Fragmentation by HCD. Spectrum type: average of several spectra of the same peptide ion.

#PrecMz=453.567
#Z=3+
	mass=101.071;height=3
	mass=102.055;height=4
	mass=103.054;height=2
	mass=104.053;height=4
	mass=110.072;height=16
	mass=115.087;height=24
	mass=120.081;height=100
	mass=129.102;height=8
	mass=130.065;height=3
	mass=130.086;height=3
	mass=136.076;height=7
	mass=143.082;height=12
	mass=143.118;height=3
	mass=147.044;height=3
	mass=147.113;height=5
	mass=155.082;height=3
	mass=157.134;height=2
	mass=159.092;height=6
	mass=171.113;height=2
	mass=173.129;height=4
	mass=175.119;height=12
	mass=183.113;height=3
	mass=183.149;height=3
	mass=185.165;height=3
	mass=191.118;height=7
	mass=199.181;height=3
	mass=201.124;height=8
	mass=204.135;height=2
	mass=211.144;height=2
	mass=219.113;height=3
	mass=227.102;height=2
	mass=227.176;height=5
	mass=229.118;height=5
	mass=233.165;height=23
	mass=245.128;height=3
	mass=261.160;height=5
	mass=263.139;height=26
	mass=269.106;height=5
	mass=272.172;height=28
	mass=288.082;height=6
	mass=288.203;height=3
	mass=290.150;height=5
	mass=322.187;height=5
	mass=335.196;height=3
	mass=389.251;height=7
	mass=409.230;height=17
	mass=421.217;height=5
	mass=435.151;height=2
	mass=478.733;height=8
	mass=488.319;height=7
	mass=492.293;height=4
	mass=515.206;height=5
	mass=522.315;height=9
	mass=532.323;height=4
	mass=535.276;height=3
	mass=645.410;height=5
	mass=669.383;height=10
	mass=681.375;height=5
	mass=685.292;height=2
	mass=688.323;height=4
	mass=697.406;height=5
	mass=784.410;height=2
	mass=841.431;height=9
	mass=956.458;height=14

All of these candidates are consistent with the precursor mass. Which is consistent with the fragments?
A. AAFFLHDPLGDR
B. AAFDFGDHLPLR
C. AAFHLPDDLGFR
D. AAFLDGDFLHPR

The peptide is AAFLDGDFLHPR (D).

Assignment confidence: 0.99
Fragment matches:
- 110.07: immonium H
- 115.09: a2
- 120.08: immonium F
- 143.08: b2
- 175.12: y1
- 191.12: internal-AF-CO
- 201.12: internal-LD-CO
- 219.11: internal-AF
- 229.12: internal-LD
- 233.17: internal-FL-CO
- 261.16: internal-FL
- 272.17: y2
- 288.08: internal-DGD
- 290.15: b3
- 335.20: y5++
- 409.23: y3
- 421.22: y7++
- 435.15: internal-DGDF
- 478.73: y8++
- 522.32: y4
- 535.28: y9++
- 669.38: y5
- 784.41: y6
- 841.43: y7
- 956.46: y8